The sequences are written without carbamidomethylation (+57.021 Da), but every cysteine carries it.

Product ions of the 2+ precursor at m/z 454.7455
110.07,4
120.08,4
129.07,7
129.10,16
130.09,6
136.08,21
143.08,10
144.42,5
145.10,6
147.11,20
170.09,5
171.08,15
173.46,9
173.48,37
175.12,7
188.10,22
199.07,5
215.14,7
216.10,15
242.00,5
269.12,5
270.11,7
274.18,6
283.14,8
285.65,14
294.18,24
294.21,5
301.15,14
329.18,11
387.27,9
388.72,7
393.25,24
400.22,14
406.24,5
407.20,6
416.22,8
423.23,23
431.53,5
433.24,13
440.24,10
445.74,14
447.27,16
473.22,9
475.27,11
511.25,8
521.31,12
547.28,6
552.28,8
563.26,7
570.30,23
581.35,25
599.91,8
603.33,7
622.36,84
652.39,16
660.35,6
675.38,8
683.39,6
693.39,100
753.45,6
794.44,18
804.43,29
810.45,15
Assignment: NTATQVFK
Match probability: 99%
PTMs: none
Elemental formula: C40H65N11O13
Mass error: +0.1 ppm
Explained intensity: 49%
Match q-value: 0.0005
Measured neutral mass: 907.476 Da
Residues whose order the peaks leave open: none
Assigned peaks: 693.39 (y(6)), 622.36 (y(5)), 393.25 (y(3)), 294.18 (y(2)), 188.10 (a(2)), 147.11 (y(1)), 794.44 (y(7)), 129.10 (y(1)-18), 216.10 (b(2)), 400.22 (ATQV internal), 445.74 (prec-18^2+), 301.15 (ATQ internal), 521.31 (y(4)), 329.18 (TQV internal), 283.14 (ATQ-18 internal), 675.38 (y(6)-18), 388.72 (y(7)-18^2+), 130.09 (y(1)-17), 199.07 (b(2)-17), 269.12 (b(3)-18), 120.08 (immonium F)

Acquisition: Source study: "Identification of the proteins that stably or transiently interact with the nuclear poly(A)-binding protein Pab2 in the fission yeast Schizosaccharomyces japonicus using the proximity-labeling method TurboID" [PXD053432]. Sample: Schizosaccharomyces japonicus. Digestion: trypsin. Instrument used: Orbitrap Fusion. Fragmentation used: HCD.